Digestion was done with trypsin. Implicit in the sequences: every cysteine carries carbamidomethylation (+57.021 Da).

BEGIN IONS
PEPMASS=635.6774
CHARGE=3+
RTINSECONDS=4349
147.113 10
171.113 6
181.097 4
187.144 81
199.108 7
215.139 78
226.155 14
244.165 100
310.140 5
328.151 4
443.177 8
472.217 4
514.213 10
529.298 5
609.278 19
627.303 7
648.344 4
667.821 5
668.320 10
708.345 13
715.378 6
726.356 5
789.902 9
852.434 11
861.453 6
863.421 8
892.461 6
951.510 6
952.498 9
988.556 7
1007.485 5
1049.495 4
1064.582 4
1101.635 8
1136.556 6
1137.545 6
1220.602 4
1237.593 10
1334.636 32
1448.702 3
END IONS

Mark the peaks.
ion	m/z
y1	147.113
internal GI	171.113
internal PT-H2O	181.097
a2	187.144
internal PT	199.108
b2	215.139
y2-H2O	226.155
y2	244.165
internal PTE-H2O	310.140
internal PTE	328.151
internal PTED	443.177
internal WGID	472.217
internal PTEDA	514.213
y5	529.298
y6	715.378
y7	852.434
y8	951.510
y9	1064.582

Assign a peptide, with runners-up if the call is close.
#1 TLIPTEDAIVHWGIDPK | 99%
Probably co-isolated: IRYNTVGGVNGPLVILDNVKFPR/4 at m/z 636.11, with b5 648.344, b8 861.453, y8 988.556, y9 1101.635